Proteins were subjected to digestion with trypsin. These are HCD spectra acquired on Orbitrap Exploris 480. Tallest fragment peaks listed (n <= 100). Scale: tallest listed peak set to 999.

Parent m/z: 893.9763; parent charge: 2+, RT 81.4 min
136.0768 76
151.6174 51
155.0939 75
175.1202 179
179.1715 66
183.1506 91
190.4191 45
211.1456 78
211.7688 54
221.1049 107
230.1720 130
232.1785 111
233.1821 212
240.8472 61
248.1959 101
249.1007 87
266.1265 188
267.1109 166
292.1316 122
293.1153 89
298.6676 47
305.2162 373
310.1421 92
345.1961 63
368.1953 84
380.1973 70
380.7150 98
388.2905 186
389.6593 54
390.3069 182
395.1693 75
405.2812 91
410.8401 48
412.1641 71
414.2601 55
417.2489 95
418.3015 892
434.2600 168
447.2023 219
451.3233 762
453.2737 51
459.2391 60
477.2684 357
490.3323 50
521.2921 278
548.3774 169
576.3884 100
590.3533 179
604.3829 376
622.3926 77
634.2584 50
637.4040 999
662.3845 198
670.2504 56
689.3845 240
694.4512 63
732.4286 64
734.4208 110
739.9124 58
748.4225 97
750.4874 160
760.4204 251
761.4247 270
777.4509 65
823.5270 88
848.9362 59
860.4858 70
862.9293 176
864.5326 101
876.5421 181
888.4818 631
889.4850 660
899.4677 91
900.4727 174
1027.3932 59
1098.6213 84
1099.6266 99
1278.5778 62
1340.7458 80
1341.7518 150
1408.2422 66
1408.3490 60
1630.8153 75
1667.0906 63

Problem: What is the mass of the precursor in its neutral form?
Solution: 1785.938 Da, obtained as 2 × (m/z − 1.00728).

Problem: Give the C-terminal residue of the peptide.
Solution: Tyrosine, Y.

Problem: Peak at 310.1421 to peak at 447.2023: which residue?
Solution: The residue mass of histidine (H) is 137.0589, which matches the gap of 137.0602.

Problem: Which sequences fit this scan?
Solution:
* (+304.21)-ESPAAQPLLEHQY (confidence 99%)

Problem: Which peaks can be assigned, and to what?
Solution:
310.1421 y2
447.2023 y3
899.4677 y7
434.2600 b1
521.2921 b2
689.3845 b4
760.4204 b5
888.4818 b6
1098.6213 b8
1340.7458 b10
292.1316 y2-18
293.1153 y2-17
590.3533 a3
732.4286 a5
860.4858 a6
136.0768 imm. Y
305.2162 tag ion
889.4850 b6 M+1
1099.6266 b8 M+1

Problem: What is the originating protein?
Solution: Pecanex-like protein 3 (Pcnx3, Q8VI59), residues 2016 to 2028.

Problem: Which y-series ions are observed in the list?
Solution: y2, y3 and y7.

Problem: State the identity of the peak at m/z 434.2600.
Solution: m/z 434.2600: b1, the first residue (E), charge 1+.

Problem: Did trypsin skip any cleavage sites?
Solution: Count: 0.